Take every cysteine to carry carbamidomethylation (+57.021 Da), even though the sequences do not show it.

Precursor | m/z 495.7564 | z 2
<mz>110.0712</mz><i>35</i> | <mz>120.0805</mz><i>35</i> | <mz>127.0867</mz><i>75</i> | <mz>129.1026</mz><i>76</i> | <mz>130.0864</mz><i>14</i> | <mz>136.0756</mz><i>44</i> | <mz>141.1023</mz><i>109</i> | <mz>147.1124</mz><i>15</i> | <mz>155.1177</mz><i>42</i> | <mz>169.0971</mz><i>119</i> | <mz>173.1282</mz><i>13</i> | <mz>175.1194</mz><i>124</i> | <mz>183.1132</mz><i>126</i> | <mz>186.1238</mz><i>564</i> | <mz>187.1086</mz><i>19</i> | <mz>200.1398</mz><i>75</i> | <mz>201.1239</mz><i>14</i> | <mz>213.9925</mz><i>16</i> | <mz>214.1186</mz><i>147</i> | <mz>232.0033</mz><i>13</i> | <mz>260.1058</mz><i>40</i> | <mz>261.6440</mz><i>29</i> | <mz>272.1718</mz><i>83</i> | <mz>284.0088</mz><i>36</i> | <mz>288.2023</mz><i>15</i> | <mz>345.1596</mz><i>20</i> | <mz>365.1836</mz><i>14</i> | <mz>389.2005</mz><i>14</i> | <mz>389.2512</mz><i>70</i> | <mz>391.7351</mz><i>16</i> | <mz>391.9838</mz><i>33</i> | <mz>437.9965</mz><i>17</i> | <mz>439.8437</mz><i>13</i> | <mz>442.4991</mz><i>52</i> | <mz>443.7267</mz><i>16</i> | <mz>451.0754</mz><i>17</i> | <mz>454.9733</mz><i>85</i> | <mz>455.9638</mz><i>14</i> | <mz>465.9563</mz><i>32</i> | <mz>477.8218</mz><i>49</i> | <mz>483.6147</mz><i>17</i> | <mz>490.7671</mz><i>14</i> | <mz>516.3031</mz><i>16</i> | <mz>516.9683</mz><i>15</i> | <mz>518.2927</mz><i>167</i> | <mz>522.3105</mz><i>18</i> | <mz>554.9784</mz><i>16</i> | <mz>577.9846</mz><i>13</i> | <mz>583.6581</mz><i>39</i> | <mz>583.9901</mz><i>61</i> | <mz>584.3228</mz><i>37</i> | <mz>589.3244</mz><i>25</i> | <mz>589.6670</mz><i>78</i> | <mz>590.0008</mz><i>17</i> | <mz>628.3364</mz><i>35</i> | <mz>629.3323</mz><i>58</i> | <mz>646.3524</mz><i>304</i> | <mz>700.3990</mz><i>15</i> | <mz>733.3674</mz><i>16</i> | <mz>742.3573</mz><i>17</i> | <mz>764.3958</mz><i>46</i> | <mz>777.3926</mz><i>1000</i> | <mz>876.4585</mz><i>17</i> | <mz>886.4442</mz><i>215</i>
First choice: NVMQETIR (prob. 99%)
Modifications: none | Mass error: +1.8 ppm | Share of listed intensity explained: 55% | Cleavages seen: 7 of 7 | Protein: Zinc finger protein 823 (ZNF823, P16415) | Residues: 31-38 | Taxon: Homo sapiens | Precursor neutral mass: 989.498 Da | Residues the ladder does not order: none
Matched peaks: y1 at 175.1194; a2 at 186.1238; b2 at 214.1186; internal MQ at 260.1058; y2 at 288.2023; b3 at 345.1596; y6^2+ at 389.2005; y3 at 389.2512; y4 at 518.2927; y5-H2O at 628.3364; y5 at 646.3524; y6 at 777.3926; y7 at 876.4585

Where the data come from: Species sampled: Homo sapiens. Digestion protease: trypsin. Fragmented using HCD.